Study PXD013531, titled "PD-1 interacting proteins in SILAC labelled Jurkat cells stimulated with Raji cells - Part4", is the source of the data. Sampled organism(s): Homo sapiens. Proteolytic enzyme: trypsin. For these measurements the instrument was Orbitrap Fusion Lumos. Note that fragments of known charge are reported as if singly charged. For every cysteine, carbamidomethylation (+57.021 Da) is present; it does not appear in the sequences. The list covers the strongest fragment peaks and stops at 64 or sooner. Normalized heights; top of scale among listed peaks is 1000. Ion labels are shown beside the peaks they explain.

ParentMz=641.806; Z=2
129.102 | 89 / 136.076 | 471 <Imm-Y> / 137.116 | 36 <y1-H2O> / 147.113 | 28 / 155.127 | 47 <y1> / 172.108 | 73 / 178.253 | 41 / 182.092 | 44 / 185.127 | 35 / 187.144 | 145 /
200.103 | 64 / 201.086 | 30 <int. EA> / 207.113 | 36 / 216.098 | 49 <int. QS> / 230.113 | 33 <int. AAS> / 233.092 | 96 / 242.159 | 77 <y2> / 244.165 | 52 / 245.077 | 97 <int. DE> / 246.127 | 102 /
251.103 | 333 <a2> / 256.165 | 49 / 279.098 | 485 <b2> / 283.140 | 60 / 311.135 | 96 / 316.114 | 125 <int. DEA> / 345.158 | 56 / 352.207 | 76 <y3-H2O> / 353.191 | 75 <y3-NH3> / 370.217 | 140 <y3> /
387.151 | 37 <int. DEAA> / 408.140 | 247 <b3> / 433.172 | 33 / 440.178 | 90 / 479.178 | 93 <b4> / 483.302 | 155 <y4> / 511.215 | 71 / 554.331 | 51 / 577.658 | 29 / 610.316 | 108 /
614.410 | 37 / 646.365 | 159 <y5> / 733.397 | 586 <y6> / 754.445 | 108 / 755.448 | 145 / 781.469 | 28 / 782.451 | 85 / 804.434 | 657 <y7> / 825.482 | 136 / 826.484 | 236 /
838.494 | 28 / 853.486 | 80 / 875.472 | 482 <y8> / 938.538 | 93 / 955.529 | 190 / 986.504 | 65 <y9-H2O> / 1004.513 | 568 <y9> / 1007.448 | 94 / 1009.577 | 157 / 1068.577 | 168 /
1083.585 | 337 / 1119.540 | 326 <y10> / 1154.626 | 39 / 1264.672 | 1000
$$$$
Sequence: YDEAASYIQSK(+8.01), 99%
Calculated mass: 1281.5968 Da
Matched intensity: 55%
Bond coverage: 10 of 10
Protein match: Guanine nucleotide-binding protein G(i) subunit alpha-2 (GNAI2, P04899)
Location: 297-307
Observed mass: 1281.597 Da
Residues the ladder does not order: none